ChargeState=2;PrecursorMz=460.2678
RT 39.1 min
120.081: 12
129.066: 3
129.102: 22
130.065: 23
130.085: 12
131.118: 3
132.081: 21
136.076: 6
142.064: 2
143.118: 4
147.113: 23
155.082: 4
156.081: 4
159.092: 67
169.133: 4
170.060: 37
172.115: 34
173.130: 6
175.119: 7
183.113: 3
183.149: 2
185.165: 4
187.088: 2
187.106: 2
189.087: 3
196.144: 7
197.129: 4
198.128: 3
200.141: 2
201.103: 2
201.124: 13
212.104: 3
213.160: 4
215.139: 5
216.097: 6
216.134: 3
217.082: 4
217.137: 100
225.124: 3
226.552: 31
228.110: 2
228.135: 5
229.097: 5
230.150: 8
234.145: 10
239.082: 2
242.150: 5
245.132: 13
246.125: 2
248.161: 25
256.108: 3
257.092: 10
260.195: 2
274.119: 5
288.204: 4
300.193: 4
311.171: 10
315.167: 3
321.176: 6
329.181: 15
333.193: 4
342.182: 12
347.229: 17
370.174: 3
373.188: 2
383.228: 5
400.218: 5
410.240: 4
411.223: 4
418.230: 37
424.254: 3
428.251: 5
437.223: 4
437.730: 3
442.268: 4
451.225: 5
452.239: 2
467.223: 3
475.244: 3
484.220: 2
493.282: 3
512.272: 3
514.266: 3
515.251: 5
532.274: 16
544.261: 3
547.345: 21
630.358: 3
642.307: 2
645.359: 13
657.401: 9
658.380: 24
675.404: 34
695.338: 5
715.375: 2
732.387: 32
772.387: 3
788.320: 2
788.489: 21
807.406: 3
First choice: MLQSIVTK, confident
Calculated monoisotopic mass: 918.5208 Da
Precursor error: +0.2 ppm
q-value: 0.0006
Protein match: Chemotaxis protein CheA (CBS1_00375, A0ABX5QPM3)
Taxon: Fervidobacterium changbaicum
Neutral mass: 918.521 Da
Order not fixed by the main ion series: S4-I5
Ion assignments: 129.102 -> y1-H2O; 130.085 -> y1-NH3; 147.113 -> y1; 217.137 -> a2; 230.150 -> y2-H2O; 245.132 -> b2; 248.161 -> y2; 300.193 -> internal SIV; 311.171 -> internal LQS-H2O; 329.181 -> internal LQS; 347.229 -> y3; 373.188 -> b3; 428.251 -> internal QSIV; 442.268 -> internal LQSI; 547.345 -> y5; 658.380 -> y6-NH3; 675.404 -> y6; 788.489 -> y7

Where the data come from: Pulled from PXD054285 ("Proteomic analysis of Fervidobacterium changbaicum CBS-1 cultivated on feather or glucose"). Material from Fervidobacterium changbaicum was analysed. Experimental condition: strain: CBS-1; genome: CP026721. Protease: trypsin. Analysis was carried out on Orbitrap Exploris 480.